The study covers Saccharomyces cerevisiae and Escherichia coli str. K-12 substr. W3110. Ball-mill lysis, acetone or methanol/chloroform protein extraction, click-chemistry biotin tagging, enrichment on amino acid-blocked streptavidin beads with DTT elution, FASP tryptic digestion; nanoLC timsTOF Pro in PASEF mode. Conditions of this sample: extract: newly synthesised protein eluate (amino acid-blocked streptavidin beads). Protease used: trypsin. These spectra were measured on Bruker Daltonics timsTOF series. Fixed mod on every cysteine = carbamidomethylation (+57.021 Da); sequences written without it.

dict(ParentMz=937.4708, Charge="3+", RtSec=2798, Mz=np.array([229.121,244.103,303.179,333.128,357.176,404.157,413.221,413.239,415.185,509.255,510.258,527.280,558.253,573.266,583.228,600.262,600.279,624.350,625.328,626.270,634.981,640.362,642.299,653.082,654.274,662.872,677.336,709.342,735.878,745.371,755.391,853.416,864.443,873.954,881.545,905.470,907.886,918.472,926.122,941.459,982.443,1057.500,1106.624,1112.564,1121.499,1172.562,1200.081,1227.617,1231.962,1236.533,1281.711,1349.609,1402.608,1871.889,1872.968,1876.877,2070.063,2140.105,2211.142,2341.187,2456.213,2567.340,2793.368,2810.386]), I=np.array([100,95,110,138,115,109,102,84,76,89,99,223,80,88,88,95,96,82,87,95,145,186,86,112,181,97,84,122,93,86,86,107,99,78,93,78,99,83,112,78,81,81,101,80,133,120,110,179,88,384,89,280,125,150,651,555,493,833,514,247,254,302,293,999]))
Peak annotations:
ion	m/z
y2	303.179
y5	624.350
y19	2140.105
y20	2211.142
y22²⁺	1227.617
b3	357.176
b5	600.262
b5-NH3	583.228
b6-NH3	654.274
prec	2810.386
Candidates, best first:
1) NELNEAAETLANFLKDDANIHAIQR (confidence 0.90)
PTMs: none | Bond coverage: 5 of 24 | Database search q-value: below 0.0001 | Protein: Phosphoheptose isomerase (gmhA, P63225) | Observed mass: 2809.391 Da